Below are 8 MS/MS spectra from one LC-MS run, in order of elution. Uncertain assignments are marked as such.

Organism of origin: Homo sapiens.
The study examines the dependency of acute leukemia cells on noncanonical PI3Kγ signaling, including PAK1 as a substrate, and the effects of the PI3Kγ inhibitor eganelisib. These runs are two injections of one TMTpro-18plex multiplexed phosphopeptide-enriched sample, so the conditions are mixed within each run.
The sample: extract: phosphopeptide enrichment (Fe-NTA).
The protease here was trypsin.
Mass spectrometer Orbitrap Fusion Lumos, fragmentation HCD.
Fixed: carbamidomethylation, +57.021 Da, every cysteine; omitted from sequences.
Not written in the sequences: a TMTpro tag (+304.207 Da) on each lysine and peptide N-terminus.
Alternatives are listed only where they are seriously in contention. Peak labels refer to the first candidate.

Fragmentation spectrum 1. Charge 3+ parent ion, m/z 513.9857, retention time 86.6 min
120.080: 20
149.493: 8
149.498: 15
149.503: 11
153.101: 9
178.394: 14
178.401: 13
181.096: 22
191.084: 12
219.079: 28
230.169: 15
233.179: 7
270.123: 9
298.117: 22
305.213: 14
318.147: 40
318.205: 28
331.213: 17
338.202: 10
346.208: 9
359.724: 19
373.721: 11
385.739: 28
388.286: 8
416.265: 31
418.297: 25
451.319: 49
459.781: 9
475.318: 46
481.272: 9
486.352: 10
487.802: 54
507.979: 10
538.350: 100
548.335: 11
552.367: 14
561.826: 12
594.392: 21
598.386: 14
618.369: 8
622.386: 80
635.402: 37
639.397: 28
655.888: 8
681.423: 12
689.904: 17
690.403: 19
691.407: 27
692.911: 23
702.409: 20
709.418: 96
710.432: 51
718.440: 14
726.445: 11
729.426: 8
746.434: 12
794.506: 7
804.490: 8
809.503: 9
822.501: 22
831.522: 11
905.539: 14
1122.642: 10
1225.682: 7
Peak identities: 120.08 [F immonium]; 153.10 [int(T(-18.01)P-CO)]; 181.10 [int(T(-18.01)P)]; 305.21 [tag ion]; 318.21 [y3++]; 359.72 [y4++]; 416.27 [y5++]; 418.30 [b1]; 451.32 [y1]; 459.78 [y6++]; 475.32 [b2]; 507.98 [precursor-H2O+++]; 538.35 [y2]; 561.83 [y8++]; 594.39 [a3]; 622.39 [b3]; 635.40 [y3]; 681.42 [a4]; 691.41 [b4-H2O]; 709.42 [b4]; 718.44 [y4]; 794.51 [a5]; 804.49 [b5-H2O]; 822.50 [b5]; 831.52 [y5]; 905.54 [b6]; 1122.64 [y8]
Ranking:
  LGFSLT(-18.01)PSK - 0.90
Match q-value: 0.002
Order not shown by the fragments: none

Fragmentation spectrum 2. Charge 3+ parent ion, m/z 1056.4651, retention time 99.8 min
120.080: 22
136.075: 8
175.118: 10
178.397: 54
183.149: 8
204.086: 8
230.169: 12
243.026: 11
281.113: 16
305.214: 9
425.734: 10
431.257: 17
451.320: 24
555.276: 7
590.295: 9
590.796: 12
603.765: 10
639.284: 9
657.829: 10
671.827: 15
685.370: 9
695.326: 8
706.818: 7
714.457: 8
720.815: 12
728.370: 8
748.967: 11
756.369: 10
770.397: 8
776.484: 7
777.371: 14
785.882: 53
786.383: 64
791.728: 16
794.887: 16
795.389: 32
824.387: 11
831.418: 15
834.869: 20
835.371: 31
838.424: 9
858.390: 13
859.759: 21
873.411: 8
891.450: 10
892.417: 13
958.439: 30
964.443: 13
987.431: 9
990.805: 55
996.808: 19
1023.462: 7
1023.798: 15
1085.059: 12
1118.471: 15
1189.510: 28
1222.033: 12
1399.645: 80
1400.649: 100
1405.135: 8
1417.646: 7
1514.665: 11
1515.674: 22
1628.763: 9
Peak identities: 136.08 [Y immonium]; 175.12 [y1]; 305.21 [tag ion]; 431.26 [b2-H3PO4]; 603.77 [b8-H3PO4++]; 639.28 [b9-H3PO4++]; 695.33 [y5]; 720.82 [b10-H3PO4++]; 834.87 [b12-H3PO4++]; 835.37 [b12-H3PO4++ iso1]; 858.39 [y6]; 987.43 [y7]; 1118.47 [y8]; 1189.51 [y9]; 1399.65 [y11]; 1400.65 [y11 iso1]; 1514.67 [y12]; 1515.67 [y12 iso1]
Ranking:
  GS(+79.97)RHGS(+79.97)EEAYIDPIAMEYYNWGR at M+2 - 0.90
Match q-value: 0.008
Order not shown by the fragments: G1-I11, P13-I14, Y19-G22

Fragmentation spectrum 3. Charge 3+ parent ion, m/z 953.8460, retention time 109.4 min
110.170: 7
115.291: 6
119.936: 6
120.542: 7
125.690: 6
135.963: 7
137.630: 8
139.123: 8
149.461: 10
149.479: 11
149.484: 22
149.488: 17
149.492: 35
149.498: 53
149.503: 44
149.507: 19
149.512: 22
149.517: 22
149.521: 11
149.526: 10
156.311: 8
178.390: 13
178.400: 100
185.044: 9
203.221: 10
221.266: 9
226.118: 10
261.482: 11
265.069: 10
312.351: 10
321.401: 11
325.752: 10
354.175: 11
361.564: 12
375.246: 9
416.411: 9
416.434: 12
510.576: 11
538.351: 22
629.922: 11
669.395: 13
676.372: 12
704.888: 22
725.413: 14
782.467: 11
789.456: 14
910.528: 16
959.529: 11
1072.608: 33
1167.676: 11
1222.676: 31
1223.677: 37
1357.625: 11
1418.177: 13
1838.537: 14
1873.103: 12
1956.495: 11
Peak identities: 538.35 [y2]; 669.40 [y3]; 676.37 [b3]; 782.47 [y4]; 789.46 [b4]; 910.53 [y5]; 959.53 [b6-H3PO4]; 1072.61 [b7-H3PO4]; 1222.68 [y8]; 1223.68 [y8 iso1]
Ranking:
  FSHLTS(+79.97)LPQQLPSQQLMSK at M+1 - 0.75
  FSHLT(+79.97)SLPQQLPSQQLMSK at M+1 - 0.20

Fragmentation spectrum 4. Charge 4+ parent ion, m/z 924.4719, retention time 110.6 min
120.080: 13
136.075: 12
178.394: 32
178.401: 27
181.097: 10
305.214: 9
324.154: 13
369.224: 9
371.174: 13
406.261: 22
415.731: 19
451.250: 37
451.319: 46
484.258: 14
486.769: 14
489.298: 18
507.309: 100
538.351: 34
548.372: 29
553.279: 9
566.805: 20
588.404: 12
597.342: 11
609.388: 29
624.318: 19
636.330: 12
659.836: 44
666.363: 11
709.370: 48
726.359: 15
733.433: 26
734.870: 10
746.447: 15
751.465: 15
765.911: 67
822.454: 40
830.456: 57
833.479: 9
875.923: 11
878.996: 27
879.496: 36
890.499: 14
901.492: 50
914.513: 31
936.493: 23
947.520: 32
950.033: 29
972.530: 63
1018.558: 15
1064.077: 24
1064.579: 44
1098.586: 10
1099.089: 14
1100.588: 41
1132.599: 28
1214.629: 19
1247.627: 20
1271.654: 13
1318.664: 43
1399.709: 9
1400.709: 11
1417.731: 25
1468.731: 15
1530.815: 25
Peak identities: 305.21 [tag ion]; 324.15 [int(PPE)]; 371.17 [int(PMAA)]; 406.26 [b1]; 451.32 [y1]; 484.26 [int(PMAAL)]; 489.30 [b2-H2O]; 507.31 [b2]; 538.35 [y2]; 566.81 [y9++]; 597.34 [int(PMAALI)]; 609.39 [y3]; 624.32 [y10++]; 659.84 [y11++]; 709.37 [y12++]; 746.45 [y4]; 765.91 [y13++]; 822.45 [y14++]; 830.46 [b5]; 833.48 [y5]; 879.00 [y15++]; 879.50 [y15++ iso1]; 890.50 [y6]; 901.49 [b6]; 914.51 [y16++]; 947.52 [y7]; 950.03 [y17++]; 972.53 [b7]; 1018.56 [y8]; 1064.08 [y19++]; 1064.58 [y19++ iso1]; 1098.59 [y20-H3PO4++]; 1099.09 [y20-H3PO4++ iso1]; 1100.59 [b8]; 1132.60 [y9]; 1214.63 [b9]; 1247.63 [y10]; 1271.65 [b10]; 1318.66 [y11]; 1399.71 [b11]; 1400.71 [y12-NH3]; 1417.73 [y12]; 1468.73 [b12-H3PO4]; 1530.82 [y13]
Ranking:
  TTPPEAAQNGQS(+79.97)PMAALILVADNAGGSHASK at M+2 - 0.99
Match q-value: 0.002
Order not shown by the fragments: P3-E5, P13-M14

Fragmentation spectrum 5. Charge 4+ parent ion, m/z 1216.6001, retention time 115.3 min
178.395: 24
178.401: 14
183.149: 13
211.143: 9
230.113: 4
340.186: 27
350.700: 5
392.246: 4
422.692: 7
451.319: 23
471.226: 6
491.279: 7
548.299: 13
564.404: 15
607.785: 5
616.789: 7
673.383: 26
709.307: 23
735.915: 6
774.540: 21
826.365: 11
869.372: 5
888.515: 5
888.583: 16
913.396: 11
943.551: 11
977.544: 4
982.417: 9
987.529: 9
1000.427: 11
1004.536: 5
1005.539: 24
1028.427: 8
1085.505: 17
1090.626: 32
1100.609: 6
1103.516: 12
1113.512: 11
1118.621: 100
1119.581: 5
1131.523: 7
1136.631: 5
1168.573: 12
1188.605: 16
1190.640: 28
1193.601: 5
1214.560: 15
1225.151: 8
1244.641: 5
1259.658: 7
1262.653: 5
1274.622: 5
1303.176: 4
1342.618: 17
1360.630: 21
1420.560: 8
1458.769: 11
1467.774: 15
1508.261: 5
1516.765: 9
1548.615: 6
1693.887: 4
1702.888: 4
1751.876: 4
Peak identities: 340.19 [int(PIE)]; 392.25 [b1]; 451.32 [y1]; 471.23 [int(PIEM)]; 548.30 [b3-H3PO4]; 564.40 [y2]; 735.92 [y11++]; 774.54 [y4]; 826.37 [b5-H2O]; 888.58 [y5]; 913.40 [b6-H2O]; 1000.43 [b7-H2O]; 1113.51 [b8-H2O]; 1131.52 [b8]; 1190.64 [y19++]; 1214.56 [b9-H2O]; 1225.15 [y20-H3PO4++]; 1262.65 [b10-H3PO4]; 1342.62 [b10-H2O]; 1360.63 [b10]; 1467.77 [y25-H3PO4++]; 1508.26 [y25-NH3++]; 1516.77 [y25++]; 1702.89 [y29-H3PO4++]; 1751.88 [y29++]
Ranking:
  SSS(+79.97)PTSSLTQPIEMPTLSSS(+79.97)PTEERPTVGPGQQDNPLLK at M+1 - 0.65
  SS(+79.97)SPTSSLTQPIEMPTLSSS(+79.97)PTEERPTVGPGQQDNPLLK at M+1 - 0.15

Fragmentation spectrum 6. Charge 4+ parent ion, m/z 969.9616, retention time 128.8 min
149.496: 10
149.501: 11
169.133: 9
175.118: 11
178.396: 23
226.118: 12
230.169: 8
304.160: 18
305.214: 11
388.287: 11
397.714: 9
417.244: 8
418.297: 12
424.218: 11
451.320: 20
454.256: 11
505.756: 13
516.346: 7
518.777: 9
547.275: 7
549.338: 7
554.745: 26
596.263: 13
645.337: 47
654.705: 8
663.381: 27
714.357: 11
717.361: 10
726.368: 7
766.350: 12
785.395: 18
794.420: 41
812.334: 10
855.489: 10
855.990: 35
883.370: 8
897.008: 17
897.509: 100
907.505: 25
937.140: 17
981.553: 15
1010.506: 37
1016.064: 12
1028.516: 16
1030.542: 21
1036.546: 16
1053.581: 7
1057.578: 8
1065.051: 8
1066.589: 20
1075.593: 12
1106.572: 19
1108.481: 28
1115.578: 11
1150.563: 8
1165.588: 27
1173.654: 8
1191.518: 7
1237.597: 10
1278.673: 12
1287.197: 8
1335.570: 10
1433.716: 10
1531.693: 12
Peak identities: 175.12 [y1]; 226.12 [int(PQ)]; 304.16 [y2]; 305.21 [tag ion]; 417.24 [y3]; 418.30 [b1]; 505.76 [y9-H3PO4++]; 549.34 [b2]; 554.75 [y9++]; 596.26 [y10-H3PO4++]; 645.34 [y5]; 663.38 [b3]; 714.36 [y6-H3PO4]; 766.35 [y14-H3PO4++]; 785.40 [y7-H3PO4]; 794.42 [b4]; 812.33 [y6]; 855.99 [b9++]; 883.37 [y7]; 897.51 [b10-H3PO4++]; 907.51 [b5]; 981.55 [b12-H3PO4++]; 1010.51 [y9-H3PO4]; 1030.54 [b12++]; 1036.55 [b6]; 1065.05 [b13-H2O++]; 1075.59 [b14-H3PO4++]; 1108.48 [y9]; 1115.58 [b14-H2O++]; 1165.59 [b7]; 1173.65 [b16-H3PO4++]; 1191.52 [y10-H3PO4]; 1278.67 [b8]; 1335.57 [y12-H3PO4]; 1531.69 [y14-H3PO4]
Ranking:
  IMNMIEEIKT(+79.97)PASTPVSGT(+79.97)PQAS(+79.97)PMIER - 0.95
Order not shown by the fragments: T10-A12, S13-T19, P20-Q21, P24-M25

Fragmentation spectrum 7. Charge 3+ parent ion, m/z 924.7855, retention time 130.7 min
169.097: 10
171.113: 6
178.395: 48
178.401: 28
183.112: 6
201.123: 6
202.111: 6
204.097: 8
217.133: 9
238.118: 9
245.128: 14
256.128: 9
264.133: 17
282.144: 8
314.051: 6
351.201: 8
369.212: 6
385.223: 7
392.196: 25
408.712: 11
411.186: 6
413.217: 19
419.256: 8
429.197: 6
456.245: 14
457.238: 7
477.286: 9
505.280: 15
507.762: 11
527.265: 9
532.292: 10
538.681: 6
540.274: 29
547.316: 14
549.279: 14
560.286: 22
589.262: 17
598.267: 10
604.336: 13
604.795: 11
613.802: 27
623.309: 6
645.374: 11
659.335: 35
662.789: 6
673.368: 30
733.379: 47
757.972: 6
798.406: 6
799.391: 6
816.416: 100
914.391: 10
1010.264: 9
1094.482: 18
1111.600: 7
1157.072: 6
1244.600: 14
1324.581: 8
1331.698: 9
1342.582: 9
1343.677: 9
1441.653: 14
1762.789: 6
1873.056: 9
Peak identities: 204.10 [y2]; 238.12 [int(PAS-H2O)]; 256.13 [int(PAS)]; 369.21 [int(LPAS)]; 392.20 [int(PFF)]; 413.22 [int(PAPF)]; 419.26 [b1]; 429.20 [int(PTTE)]; 456.25 [int(PASLS)]; 505.28 [int(PFFL)]; 547.32 [b2]; 560.29 [int(PAPFF)]; 604.34 [b3]; 659.34 [y7]; 673.37 [int(PAPFFL)]; 733.38 [b4]; 816.42 [b5-H3PO4]; 914.39 [b5]; 1094.48 [b7-H2O]; 1244.60 [b9-H3PO4]; 1324.58 [b9-H2O]; 1331.70 [y13]; 1342.58 [b9]; 1343.68 [b10-H3PO4]; 1441.65 [b10]
Ranking:
  NQGET(+79.97)PTTEVPAPFFLPASLSAN - 0.90
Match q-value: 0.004
Order not shown by the fragments: P6-E9, P11-L16, P17-S21, A22-N23

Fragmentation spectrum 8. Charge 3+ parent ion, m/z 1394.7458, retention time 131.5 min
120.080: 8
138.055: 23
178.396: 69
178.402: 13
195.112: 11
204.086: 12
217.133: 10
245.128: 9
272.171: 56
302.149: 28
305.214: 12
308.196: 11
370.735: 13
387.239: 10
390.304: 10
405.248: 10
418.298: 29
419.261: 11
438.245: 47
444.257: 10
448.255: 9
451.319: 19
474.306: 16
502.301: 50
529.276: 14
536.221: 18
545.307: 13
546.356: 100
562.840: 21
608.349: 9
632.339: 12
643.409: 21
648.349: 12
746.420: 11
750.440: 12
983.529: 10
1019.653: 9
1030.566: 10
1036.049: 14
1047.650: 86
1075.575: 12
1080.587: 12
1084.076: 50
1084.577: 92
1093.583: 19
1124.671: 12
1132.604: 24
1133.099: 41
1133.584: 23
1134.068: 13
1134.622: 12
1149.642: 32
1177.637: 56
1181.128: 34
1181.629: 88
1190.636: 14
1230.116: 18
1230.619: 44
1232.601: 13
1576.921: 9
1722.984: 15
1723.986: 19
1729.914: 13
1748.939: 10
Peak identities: 120.08 [F immonium]; 272.17 [y2]; 302.15 [int(PFG)]; 305.21 [tag ion]; 308.20 [int(PPL)]; 390.30 [a1]; 405.25 [int(PPPL)]; 418.30 [b1]; 438.25 [y4-H3PO4]; 448.26 [int(PPPGV)]; 502.30 [int(PPPPL)]; 529.28 [int(PFGLGG)]; 536.22 [y4]; 545.31 [int(PPPPGV)]; 546.36 [b2]; 608.35 [y6-H3PO4]; 643.41 [b3]; 1019.65 [a7]; 1047.65 [b7]; 1084.08 [y24-H3PO4++]; 1084.58 [y24-H3PO4++ iso1]; 1132.60 [y25-H3PO4++]; 1133.10 [y25-H3PO4++ iso1]; 1134.62 [y12-H3PO4]; 1181.13 [y26-H3PO4++]; 1181.63 [y26-H3PO4++ iso1]; 1230.12 [y26++]; 1230.62 [y26++ iso1]; 1232.60 [y12]; 1722.98 [b14]; 1723.99 [b14 iso1]; 1729.91 [y19-H3PO4]
Ranking:
  LQPPPPLPFGLGGFPPPPGVSPAEAAGVGEGLGLGLPS(+79.97)PR at M+1 - 0.90
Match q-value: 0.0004
Order not shown by the fragments: P4-L7, P8-F14, P15-V28, G29-L36, P37-S38, P39-R40